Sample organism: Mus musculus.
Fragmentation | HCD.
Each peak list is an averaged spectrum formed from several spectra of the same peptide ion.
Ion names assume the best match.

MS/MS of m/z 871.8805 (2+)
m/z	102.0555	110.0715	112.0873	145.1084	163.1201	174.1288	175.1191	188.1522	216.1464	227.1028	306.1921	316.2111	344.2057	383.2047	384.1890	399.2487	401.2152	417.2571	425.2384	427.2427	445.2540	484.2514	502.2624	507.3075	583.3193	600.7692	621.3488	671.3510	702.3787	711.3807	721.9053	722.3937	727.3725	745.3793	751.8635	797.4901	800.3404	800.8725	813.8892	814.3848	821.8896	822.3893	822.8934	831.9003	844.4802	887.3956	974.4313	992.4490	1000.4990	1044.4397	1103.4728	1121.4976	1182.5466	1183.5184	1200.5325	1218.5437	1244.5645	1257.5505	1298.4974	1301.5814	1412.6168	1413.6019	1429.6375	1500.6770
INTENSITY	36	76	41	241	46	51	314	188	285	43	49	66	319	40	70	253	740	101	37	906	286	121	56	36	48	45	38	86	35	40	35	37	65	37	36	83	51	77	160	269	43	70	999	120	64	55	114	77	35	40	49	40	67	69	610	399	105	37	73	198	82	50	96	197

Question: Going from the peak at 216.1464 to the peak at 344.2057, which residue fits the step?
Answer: The interval measures 128.0593 and matches glutamine (Q), residue mass 128.0586.

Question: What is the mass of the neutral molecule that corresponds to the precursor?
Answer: 1741.746 Da, which is the difference m/z − 1.00728 multiplied by 2.

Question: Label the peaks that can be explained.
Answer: 822.8934 (p-H3PO4^2+) | 427.2427 (b3-H2O) | 401.2152 (y3) | 1200.5325 (y11-H3PO4) | 344.2057 (b2) | 175.1191 (y1) | 445.2540 (b3) | 216.1464 (b1) | 145.1084 (intact tag) | 1301.5814 (y12-H3PO4) | 188.1522 (a1) | 484.2514 (y4-H3PO4) | 974.4313 (y9-H3PO4) | 1244.5645 (b11-H3PO4) | 417.2571 (a3) | 1429.6375 (y13-H3PO4) | 671.3510 (b5) | 384.1890 (y3-NH3) | 316.2111 (a2) | 727.3725 (y7-H3PO4) | 1103.4728 (y10-H3PO4) | 583.3193 (y5-H3PO4) | 600.7692 (y11-H3PO4^2+) | 227.1028 (internal-PE) | 112.0873 (immonium R-NH3) | 383.2047 (y3-H2O) | 102.0555 (immonium E)

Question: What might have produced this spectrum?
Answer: (+144.10)-AQTPESC(+57.02)GSVT(+79.97)PER [fairly high] or (+144.10)-AQTPESC(+57.02)GS(+79.97)VTPER [very low]